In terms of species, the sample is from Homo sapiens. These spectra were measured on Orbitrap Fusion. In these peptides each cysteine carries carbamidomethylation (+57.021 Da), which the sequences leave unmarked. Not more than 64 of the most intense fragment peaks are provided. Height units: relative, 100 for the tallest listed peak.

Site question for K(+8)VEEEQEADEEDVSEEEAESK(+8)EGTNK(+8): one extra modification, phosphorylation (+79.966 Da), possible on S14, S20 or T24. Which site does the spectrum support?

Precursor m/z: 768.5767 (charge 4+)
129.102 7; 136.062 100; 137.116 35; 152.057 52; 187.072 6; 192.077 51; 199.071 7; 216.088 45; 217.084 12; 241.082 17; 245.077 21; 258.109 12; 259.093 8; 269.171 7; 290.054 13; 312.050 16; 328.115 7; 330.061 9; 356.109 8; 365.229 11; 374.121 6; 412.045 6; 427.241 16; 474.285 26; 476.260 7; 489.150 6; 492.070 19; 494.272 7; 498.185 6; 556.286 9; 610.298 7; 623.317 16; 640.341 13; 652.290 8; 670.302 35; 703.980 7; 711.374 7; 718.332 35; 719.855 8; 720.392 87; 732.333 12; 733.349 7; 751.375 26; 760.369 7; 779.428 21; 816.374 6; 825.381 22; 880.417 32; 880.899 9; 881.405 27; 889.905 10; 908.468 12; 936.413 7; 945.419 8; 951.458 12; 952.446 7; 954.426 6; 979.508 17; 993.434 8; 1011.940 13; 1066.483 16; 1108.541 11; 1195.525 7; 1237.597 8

Result: site S14, K(+8)VEEEQEADEEDVS(ph)EEEAESK(+8)EGTNK(+8). What is seen for y(7) at 779.428, y(8) at 908.468 and y(9) at 979.508 fits S14 and does not fit S20. Looking at y(4) at 427.241, y(7) at 779.428 and y(9) at 979.508, the match is with S14, not with T24.

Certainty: 99%
Marked peaks:
| m/z | ion |
|---|---|
| 137.116 | y(1)-H2O |
| 269.171 | y(2) |
| 356.109 | DEE-H2O internal |
| 365.229 | b(3) |
| 374.121 | DEE internal |
| 427.241 | y(4) |
| 476.260 | b(4)-H2O |
| 489.150 | DEED internal |
| 494.272 | b(4) |
| 556.286 | y(5) |
| 610.298 | y(11)-H2O++ |
| 623.317 | b(5) |
| 718.332 | y(13)-H3PO4++ |
| 751.375 | b(6) |
| 779.428 | y(7) |
| 825.381 | y(15)-H3PO4++ |
| 880.417 | b(7) |
| 889.905 | y(16)-H3PO4++ |
| 908.468 | y(8) |
| 951.458 | b(8) |
| 952.446 | b(8) 13C |
| 954.426 | y(17)-H3PO4++ |
| 979.508 | y(9) |
| 1011.940 | y(18)-H3PO4++ |
| 1066.483 | b(9) |
| 1108.541 | y(10) |
| 1195.525 | b(10) |
| 1237.597 | y(11) |